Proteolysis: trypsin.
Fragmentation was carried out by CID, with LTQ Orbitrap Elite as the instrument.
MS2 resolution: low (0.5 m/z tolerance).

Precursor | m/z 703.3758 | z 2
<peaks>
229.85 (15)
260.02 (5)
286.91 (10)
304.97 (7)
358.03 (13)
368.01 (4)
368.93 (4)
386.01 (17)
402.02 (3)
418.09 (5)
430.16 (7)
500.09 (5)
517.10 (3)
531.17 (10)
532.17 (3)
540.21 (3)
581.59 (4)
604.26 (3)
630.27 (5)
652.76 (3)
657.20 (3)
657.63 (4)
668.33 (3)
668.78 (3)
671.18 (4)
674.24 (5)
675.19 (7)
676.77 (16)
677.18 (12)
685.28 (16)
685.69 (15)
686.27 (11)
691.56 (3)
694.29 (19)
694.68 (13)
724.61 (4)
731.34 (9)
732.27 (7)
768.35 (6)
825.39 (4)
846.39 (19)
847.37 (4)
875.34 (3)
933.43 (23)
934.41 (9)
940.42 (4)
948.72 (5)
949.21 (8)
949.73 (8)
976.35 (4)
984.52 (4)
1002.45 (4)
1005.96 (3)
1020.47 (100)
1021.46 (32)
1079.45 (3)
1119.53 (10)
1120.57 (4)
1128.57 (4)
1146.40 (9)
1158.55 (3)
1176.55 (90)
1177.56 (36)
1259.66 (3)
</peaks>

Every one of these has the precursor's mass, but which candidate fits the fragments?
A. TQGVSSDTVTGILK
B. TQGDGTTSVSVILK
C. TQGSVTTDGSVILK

A
Matching b and y ions: 19 for A, 12 for B and 14 for C.

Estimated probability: 0.90
Ions assigned:
* 229.85 = b2
* 260.02 = y2
* 286.91 = b3
* 358.03 = a4
* 368.01 = b4-H2O
* 386.01 = b4
* 430.16 = y4
* 531.17 = y5
* 630.27 = y6
* 652.76 = y13^2
* 657.20 = b7-H2O
* 675.19 = b7
* 694.29 = precursor-H2O^2
* 731.34 = y7
* 846.39 = y8
* 875.34 = b9
* 933.43 = y9
* 934.41 = y9 isotope
* 976.35 = b10
* 1002.45 = y10-H2O
* 1020.47 = y10
* 1021.46 = y10 isotope
* 1119.53 = y11
* 1120.57 = y11 isotope
* 1128.57 = b12-H2O
* 1146.40 = b12
* 1158.55 = y12-H2O
* 1176.55 = y12
* 1177.56 = y12 isotope
* 1259.66 = b13